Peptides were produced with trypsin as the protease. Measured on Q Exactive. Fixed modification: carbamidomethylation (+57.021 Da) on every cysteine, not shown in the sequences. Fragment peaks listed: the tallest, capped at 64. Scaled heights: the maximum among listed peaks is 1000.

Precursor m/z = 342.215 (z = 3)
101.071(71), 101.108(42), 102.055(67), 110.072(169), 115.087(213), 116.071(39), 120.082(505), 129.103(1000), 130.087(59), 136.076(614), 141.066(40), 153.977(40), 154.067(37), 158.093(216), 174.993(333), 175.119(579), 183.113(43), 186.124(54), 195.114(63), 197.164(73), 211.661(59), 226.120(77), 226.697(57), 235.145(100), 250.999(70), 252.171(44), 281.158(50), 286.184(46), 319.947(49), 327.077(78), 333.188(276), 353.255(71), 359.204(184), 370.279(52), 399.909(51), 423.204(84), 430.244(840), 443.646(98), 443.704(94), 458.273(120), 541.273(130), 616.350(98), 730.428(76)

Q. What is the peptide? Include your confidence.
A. KKLPQPSAR
Confidence: high

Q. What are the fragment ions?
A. imm(Q) = 101.071, a1+ = 101.108, b2++ = 129.103, y1-NH3+ = 158.093, y1+ = 175.119, internal PQ = 226.120, y3+ = 333.188, b3-NH3+ = 353.255, b3+ = 370.279, y4+ = 430.244, y5-NH3+ = 541.273

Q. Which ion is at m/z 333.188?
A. You are looking at y3+ at m/z 333.188, which corresponds to the last 3 residues (SAR), charge 1+.

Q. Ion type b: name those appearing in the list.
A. b2 and b3.

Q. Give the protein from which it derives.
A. Uncharacterized protein (FUT82_00265, A0AAE6IRW9, Treponema phagedenis), residues 117 to 125; number of other genes with the same peptide: 1.